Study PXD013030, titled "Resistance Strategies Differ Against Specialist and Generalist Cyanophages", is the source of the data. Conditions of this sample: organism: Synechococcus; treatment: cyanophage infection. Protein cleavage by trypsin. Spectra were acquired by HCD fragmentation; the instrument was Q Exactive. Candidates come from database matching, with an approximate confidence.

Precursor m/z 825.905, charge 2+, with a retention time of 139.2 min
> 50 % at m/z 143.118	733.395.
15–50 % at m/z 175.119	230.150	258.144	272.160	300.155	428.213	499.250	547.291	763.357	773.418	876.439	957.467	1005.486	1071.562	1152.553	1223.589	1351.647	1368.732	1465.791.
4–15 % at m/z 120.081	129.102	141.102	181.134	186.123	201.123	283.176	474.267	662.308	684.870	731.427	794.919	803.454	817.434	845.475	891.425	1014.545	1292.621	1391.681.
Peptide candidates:
1) [Carbamidomethyl]-LEQAFELTDATAER 65%
2) LE[Carbamidomethyl]QAFELTDATAER 5%
3) another sequence or form 30%
The site of the modification is ambiguous.
Precursor neutral mass: 1649.795 Da
Matched peaks (first sequence):
mz,ion
175.12,y1 +R
662.31,y6
763.36,y7 +T
876.44,y8 +L
1005.49,y9 +E
1152.55,y10 +F
1223.59,y11 +A
1351.65,y12 +Q
300.16,b2 +[Carbamidomethyl]-LE
428.21,b3 +Q
499.25,b4 +A
143.12,a1
272.16,a2
120.08,imm F